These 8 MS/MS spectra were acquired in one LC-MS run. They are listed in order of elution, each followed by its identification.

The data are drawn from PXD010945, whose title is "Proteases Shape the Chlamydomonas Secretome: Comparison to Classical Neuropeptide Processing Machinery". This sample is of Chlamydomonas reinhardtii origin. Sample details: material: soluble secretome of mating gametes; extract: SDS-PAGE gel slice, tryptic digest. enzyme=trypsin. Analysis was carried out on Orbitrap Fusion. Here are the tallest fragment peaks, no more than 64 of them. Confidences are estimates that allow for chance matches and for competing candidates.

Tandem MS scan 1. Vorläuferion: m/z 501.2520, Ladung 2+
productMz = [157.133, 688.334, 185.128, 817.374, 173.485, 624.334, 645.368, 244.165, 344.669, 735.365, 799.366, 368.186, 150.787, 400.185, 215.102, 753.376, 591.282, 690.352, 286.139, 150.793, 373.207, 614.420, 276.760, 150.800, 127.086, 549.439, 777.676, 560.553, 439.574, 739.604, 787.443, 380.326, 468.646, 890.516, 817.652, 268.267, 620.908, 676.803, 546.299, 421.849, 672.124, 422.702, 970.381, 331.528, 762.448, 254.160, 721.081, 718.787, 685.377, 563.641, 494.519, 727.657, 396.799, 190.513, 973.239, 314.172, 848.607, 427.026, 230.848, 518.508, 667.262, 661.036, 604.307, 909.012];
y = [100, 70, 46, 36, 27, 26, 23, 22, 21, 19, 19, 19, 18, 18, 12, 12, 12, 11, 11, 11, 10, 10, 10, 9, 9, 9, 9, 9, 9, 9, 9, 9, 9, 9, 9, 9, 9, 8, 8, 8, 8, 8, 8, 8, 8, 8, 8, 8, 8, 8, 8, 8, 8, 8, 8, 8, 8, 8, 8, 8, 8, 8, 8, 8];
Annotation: y2 +PK (244.17); y3 +E (373.21); y5 +AM[Oxidation] (591.28); y6 +P (688.33); y6++ (344.67); y7 +E (817.37); b2 +AI (185.13); b3 +E (314.17); y6-CH4SO (624.33); y7-CH4SO (753.38); y7-H2O (799.37); y7-H2O++ (400.19); a2 (157.13)
Rank 1: AIEPAM[Oxidation]EPK
Assignment confidence: near certain, 99%
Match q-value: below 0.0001
Taxon: Chlamydomonas reinhardtii
Measured neutral mass: 1000.489 Da
Probably mixed in: VDAAVATAQR (2+), giving b2 (215.10); b3 (286.14); y5 (546.30); y6 (645.37); y8 (787.44)

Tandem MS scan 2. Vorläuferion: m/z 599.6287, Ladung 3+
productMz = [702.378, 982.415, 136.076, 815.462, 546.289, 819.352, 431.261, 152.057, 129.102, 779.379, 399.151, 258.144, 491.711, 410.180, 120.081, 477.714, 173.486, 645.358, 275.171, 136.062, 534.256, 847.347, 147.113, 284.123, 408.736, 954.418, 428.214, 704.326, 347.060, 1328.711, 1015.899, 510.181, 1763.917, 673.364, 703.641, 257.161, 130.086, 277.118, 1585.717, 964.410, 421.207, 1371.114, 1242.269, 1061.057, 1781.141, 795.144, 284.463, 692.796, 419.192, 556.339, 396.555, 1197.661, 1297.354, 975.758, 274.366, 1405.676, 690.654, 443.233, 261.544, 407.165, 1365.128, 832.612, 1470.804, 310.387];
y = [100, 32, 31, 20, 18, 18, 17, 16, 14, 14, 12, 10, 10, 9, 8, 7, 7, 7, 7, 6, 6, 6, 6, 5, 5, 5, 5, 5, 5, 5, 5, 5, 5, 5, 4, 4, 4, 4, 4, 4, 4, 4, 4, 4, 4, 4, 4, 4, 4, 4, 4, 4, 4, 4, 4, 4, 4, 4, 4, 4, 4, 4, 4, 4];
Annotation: y1 +K (147.11); y2 +Q (275.17); y4 +GV (431.26); y5 +D (546.29); y6 +V (645.36); y7 +G (702.38); y8 +I (815.46); b3 +YKE (421.21); b6 +PGE (704.33); b7 +D (819.35); b7++ (410.18); b8 +Y (982.42); b8++ (491.71); y1-H2O (129.10); y1-NH3 (130.09); y2-H2O (257.16); y2-NH3 (258.14); b8-H2O (964.41); a8 (954.42); int(EPG) (284.12); int(PGED) (399.15); imm(Y) (136.08)
Rank 1: YKEPGEDYIGVDGVQK
Assignment confidence: near certain, 99%
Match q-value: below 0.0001
Taxon: Chlamydomonas reinhardtii
Measured neutral mass: 1795.864 Da

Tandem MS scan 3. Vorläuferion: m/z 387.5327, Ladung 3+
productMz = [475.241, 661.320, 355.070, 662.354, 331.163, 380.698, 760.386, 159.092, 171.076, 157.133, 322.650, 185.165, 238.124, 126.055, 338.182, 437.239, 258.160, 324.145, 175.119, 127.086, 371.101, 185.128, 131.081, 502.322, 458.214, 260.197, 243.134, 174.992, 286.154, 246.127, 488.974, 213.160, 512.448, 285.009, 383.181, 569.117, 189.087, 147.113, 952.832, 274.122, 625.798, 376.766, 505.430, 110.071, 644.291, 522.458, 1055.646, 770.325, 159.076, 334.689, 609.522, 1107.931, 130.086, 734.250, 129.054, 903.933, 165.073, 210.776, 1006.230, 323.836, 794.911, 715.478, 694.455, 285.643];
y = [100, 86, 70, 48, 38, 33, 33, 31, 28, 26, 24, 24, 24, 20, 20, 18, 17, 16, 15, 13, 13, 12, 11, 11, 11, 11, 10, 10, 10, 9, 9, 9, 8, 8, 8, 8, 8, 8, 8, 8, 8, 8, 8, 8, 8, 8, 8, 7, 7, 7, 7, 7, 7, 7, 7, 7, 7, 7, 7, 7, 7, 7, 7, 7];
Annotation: y1 +R (175.12); y2 +Y (338.18); y3 +H (475.24); y3++ (238.12); y4 +W (661.32); y4++ (331.16); y5 +V (760.39); y5++ (380.70); y6++ +L (437.24); y3-NH3 (458.21); y4-NH3 (644.29); y4-NH3++ (322.65); a2 (189.09); int(SA-CO) (131.08); int(AL-CO) (157.13); int(SA) (159.08); int(AL) (185.13); int(LV-CO) (185.17); int(LV) (213.16); int(VW-CO) (258.16); int(VW) (286.15); int(WH) (324.15); imm(H) (110.07); imm(W) (159.09)
Rank 1: ESALVWHYR
Assignment confidence: near certain, 99%
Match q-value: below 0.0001
Taxon: Chlamydomonas reinhardtii
Measured neutral mass: 1159.576 Da

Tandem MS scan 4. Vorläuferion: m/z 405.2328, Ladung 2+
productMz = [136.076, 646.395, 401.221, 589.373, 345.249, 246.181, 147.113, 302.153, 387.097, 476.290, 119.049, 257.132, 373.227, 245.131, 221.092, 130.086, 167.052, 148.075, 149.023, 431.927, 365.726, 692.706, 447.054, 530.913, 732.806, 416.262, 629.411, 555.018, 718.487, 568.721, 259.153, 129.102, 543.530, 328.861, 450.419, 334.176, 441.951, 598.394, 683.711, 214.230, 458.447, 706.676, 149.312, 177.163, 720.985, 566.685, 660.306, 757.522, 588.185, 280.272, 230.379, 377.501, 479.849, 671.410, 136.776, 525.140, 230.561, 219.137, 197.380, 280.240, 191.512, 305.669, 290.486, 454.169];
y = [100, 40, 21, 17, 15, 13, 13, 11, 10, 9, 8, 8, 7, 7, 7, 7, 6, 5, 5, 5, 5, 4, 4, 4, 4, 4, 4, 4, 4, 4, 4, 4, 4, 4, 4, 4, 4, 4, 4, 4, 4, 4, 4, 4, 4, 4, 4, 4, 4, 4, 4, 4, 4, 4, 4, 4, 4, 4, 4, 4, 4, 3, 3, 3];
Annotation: y1 +K (147.11); y2 +V (246.18); y3 +V (345.25); y4 +M (476.29); y5 +L (589.37); y6 +G (646.40); b2 +YG (221.09); b3 +L (334.18); y1-H2O (129.10); y1-NH3 (130.09); int(LM) (245.13); int(GLM) (302.15); int(GLMV) (401.22); imm(Y) (136.08)
Rank 1: YGLMVVK
Assignment confidence: near certain, 99%
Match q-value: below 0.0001
Taxon: Chlamydomonas reinhardtii
Measured neutral mass: 808.451 Da

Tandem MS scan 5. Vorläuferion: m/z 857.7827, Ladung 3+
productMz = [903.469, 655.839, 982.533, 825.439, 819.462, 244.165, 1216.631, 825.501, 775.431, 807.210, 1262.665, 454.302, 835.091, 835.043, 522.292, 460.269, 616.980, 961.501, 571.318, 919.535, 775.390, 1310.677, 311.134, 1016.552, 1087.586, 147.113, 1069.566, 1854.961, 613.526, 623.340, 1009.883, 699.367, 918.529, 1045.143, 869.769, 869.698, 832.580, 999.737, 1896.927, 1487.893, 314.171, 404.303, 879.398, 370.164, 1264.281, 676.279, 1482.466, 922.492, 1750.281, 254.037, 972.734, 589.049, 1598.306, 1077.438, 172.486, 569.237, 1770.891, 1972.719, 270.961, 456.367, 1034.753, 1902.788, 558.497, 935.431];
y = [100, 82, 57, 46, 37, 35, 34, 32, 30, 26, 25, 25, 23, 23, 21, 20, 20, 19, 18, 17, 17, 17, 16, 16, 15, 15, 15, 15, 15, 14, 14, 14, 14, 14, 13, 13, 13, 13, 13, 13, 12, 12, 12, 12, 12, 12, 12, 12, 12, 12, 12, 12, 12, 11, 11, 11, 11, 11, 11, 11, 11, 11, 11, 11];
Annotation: y1 +K (147.11); y2 +P (244.17); y4 +PL (454.30); y9 (982.53); y10 +S (1069.57); y13 +PGS (1310.68); y13++ (655.84); b6 (623.34); b8 +PV (819.46); b9 +V (918.53); int(VVD) (314.17); int(PPVVE) (522.29)
Rank 1: TPPVVEPVVVDEPGSSPSASWPLPK
Assignment confidence: very likely, 90%
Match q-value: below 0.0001
Taxon: Chlamydomonas reinhardtii
Measured neutral mass: 2570.326 Da

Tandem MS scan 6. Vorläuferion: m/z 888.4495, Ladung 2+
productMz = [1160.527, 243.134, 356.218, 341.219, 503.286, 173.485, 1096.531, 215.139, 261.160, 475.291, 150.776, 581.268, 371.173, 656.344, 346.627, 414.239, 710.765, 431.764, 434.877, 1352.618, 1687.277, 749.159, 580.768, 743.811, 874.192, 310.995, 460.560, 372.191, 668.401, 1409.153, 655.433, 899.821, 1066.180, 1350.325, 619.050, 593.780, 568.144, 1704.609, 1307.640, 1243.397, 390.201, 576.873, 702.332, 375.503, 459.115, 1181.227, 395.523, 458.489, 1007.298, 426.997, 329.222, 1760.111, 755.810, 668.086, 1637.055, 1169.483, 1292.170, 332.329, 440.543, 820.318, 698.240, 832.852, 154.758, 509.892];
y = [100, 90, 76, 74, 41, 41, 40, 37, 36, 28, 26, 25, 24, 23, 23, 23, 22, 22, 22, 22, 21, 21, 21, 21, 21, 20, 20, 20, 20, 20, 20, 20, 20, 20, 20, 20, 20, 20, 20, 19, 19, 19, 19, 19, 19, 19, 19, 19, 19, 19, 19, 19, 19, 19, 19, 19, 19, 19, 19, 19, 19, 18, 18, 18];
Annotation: y3 +PPK (341.22); y6 +PM[Oxidation]A (656.34); y10 (1160.53); y10++ (580.77); b2 +LE (243.13); b3 +L (356.22); b4 +F (503.29); y10-CH4SO (1096.53); y12-NH3++ (702.33); a2 (215.14); a4 (475.29); int(ELF-H2O) (372.19); int(ELF) (390.20); y10++ isotope (581.27)
Rank 1: LELFLPEDYPM[Oxidation]APPK
Assignment confidence: very likely, 90%
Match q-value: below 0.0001
Taxon: Chlamydomonas reinhardtii
Measured neutral mass: 1774.884 Da

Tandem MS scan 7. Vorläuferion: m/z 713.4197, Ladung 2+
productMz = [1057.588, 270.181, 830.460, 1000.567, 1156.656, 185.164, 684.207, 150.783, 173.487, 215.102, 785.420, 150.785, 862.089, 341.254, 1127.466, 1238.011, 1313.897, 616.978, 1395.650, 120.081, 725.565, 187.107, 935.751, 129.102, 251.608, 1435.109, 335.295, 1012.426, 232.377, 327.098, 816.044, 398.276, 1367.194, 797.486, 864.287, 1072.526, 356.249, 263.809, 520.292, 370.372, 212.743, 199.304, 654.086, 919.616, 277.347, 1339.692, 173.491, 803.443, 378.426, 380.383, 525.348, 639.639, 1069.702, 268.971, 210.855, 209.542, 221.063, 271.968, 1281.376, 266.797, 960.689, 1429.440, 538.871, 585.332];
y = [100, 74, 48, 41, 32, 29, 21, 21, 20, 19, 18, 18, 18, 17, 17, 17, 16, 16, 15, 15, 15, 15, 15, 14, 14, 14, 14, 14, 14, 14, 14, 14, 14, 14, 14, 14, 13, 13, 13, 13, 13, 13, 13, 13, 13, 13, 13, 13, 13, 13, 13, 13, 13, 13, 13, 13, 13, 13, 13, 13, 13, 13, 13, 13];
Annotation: y8 (830.46); y10 +GI (1000.57); y11 +G (1057.59); y12 +V (1156.66); b3 +GVL (270.18); y3-H2O (341.25); y11-H2O++ (520.29); a2 (129.10)
Rank 1: GVLVGGIAEAAEVLK
Assignment confidence: very likely, 90%
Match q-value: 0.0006
Taxon: Chlamydomonas reinhardtii
Measured neutral mass: 1424.825 Da

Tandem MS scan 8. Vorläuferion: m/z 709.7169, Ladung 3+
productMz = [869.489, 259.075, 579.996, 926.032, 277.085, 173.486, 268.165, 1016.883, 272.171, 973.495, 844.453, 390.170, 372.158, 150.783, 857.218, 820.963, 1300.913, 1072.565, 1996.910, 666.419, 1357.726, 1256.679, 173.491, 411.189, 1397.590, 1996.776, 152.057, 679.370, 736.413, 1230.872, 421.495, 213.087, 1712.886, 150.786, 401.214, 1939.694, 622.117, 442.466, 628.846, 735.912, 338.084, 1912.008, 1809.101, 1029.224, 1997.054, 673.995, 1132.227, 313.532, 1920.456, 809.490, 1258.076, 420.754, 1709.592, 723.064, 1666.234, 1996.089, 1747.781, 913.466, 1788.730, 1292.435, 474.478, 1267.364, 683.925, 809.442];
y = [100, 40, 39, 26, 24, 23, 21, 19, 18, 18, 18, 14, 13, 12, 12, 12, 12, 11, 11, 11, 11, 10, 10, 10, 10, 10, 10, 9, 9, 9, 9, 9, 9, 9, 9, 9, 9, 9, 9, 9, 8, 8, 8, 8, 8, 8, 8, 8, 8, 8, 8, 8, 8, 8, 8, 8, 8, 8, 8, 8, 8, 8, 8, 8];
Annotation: y2 +PR (272.17); y3 +E (401.21); y7 (844.45); y8 +E (973.50); y9 +V (1072.57); y11 +AL (1256.68); y11++ (628.85); y12 +T (1357.73); y12++ (679.37); y13++ +L (735.91); y15++ +GL (820.96); y16++ +P (869.49); y16+++ (580.00); y17++ +L (926.03); b2 +EM[Oxidation] (277.09); b3 +L (390.17); b2-CH4SO (213.09); b2-H2O (259.08); b3-H2O (372.16); int(LPG) (268.17); y13++ isotope (736.41)
Rank 1: EM[Oxidation]LPGLLTALVESLKDEPR
Assignment confidence: near certain, 99%
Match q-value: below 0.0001
Taxon: Chlamydomonas reinhardtii
Measured neutral mass: 2126.129 Da